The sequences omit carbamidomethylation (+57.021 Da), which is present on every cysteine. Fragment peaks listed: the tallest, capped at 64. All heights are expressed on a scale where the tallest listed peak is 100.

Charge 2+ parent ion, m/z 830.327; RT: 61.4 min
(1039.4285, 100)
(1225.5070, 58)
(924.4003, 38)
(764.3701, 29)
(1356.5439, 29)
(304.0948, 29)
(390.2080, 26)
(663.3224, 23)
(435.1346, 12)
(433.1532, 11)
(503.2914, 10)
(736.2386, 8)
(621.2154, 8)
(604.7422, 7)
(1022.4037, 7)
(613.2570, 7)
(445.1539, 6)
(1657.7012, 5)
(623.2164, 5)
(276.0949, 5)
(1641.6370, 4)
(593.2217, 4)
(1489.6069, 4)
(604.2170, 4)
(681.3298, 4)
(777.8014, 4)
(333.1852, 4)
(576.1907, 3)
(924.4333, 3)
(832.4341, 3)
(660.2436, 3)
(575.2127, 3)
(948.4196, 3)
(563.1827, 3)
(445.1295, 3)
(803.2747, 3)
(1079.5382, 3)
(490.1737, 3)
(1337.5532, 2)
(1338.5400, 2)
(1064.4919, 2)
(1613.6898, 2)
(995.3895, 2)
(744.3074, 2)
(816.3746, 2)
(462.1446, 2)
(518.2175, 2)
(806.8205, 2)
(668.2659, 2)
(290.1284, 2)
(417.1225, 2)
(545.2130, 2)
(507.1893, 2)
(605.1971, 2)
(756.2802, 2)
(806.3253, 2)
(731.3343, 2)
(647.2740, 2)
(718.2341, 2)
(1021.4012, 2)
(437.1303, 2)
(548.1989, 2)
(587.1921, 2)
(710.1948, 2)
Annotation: 333.19: y3 +SAR, 390.21: y4 +G, 503.29: y5 +I, 663.32: y6 +C, 764.37: y7 +T, 924.40: y8 +C, 1039.43: y9 +D, 1225.51: y10 +W, 613.26: y10(2+), 1356.54: y11 +M, 304.09: b3 +DGM, 435.13: b4 +M, 621.22: b5 +W, 736.24: b6 +D, 1022.40: y9-NH3, 604.74: y10-NH3(2+), 1338.54: y11-H2O, 417.12: b4-H2O, 718.23: b6-H2O, 593.22: a5, 433.15: int(MWD), 462.14: int(WDC)
Possible identities:
1) DGMMWDCTCIGSAR (confidence 99%)
Explained intensity: 78%

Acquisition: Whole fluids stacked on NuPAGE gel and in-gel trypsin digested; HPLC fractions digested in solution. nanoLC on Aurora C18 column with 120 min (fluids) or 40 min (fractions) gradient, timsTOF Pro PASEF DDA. Digestion protease: trypsin. Data were collected on timsTOF Pro.